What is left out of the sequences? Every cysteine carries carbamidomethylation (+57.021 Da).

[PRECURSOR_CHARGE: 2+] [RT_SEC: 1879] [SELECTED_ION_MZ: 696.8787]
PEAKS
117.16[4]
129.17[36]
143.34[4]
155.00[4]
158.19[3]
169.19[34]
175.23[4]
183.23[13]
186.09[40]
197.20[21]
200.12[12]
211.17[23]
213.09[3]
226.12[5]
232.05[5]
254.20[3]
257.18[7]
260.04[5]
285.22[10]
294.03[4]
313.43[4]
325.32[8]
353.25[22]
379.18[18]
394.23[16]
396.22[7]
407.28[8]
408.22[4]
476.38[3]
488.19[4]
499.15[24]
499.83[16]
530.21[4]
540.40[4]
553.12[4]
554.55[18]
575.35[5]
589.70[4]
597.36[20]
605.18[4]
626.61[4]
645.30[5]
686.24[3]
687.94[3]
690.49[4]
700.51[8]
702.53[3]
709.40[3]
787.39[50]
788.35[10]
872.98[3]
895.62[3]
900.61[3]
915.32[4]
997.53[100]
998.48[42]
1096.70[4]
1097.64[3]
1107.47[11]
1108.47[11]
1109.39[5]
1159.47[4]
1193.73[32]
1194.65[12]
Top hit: AKPVPIPDAEAER (firm)
Elemental formula: C61H101N17O20; Theoretical neutral mass: 1391.7409 Da; Error: +1.4 ppm; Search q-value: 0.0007; Residues whose order the peaks leave open: A1-K2, A9-E12
Identified fragments: 158.19 is y1-NH3; 175.23 is y1; 183.23 is b2-NH3; 200.12 is b2; 379.18 is b4-NH3; 394.23 is y7 2+; 396.22 is b4; 476.38 is b5-NH3; 499.15 is y9 2+; 575.35 is y5; 597.36 is y11 2+; 687.94 is parent-H2O 2+; 690.49 is y6; 787.39 is y7; 788.35 is y7 M+1; 900.61 is y8; 997.53 is y9; 998.48 is y9 M+1; 1096.70 is y10; 1193.73 is y11; 1194.65 is y11 M+1

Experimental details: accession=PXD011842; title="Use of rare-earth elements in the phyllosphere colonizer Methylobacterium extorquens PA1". The sample analysed here came from Methylorubrum extorquens PA1. Sample conditions: strain: PA1; material: bacterial cells; setting: in planta (Arabidopsis thaliana phyllosphere). Proteins were proteolysed with trypsin. Instrument = Orbitrap Fusion; fragmentation = HCD. Fragment m/z values are accurate only to about 0.5.